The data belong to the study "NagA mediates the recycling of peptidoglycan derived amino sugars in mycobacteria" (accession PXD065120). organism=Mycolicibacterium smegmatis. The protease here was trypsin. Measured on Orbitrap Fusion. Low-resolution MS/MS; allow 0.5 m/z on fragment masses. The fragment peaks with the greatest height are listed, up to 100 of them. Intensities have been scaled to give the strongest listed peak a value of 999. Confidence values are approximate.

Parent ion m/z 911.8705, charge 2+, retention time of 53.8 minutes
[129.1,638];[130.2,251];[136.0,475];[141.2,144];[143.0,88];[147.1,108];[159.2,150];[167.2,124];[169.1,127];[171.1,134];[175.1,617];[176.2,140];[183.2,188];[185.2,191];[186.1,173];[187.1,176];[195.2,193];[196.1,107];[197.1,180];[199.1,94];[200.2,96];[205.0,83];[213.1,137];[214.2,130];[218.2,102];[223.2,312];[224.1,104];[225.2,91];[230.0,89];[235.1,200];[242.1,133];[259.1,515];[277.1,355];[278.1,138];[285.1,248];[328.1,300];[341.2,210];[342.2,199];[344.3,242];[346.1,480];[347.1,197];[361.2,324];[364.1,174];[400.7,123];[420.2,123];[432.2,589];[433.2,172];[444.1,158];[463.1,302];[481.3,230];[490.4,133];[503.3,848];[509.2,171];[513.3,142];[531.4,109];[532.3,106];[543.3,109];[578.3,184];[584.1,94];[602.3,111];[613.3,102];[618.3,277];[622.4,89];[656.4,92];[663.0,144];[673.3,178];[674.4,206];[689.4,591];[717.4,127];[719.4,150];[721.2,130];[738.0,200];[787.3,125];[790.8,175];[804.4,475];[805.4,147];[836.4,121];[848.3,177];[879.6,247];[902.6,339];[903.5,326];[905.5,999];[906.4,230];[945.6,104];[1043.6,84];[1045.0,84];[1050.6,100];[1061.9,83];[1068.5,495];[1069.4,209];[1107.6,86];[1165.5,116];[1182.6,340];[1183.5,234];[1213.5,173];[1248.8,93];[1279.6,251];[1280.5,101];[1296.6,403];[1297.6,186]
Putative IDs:
1) EM(+15.99)SYNNYTDADAAWR - high, 99%
Elemental formula: C77H107N21O29S
Mass error: +0.0 ppm
Share of listed intensity explained: 47%
Backbone bonds with an ion: 13 of 14
Protein: Bifunctional purine biosynthesis protein PurH (purH, I7GFE4)
Location: 259-273
Protein's organism: Mycolicibacterium smegmatis
Residues the ladder does not order: E1-M2
Fragment annotation:
y8 905.5
y4 503.3
y1 175.1
y6 689.4
y3 432.2
b2-18 259.1
y9 1068.5
b3-18 346.1
immonium Y 136.0
y7 804.4
y11 1296.6
b2 277.1
y10 1182.6
prec-18^2 902.6
y2 361.2
y5 618.3
y10 iso1 1183.5
y8 iso1 906.4
y9 iso1 1069.4
y11 iso1 1297.6
b3 364.1
y3 iso1 433.2
b4-18 509.2
immonium W 159.2
y7 iso1 805.4
y7-17 787.3
y10-17 1165.5
a5 613.3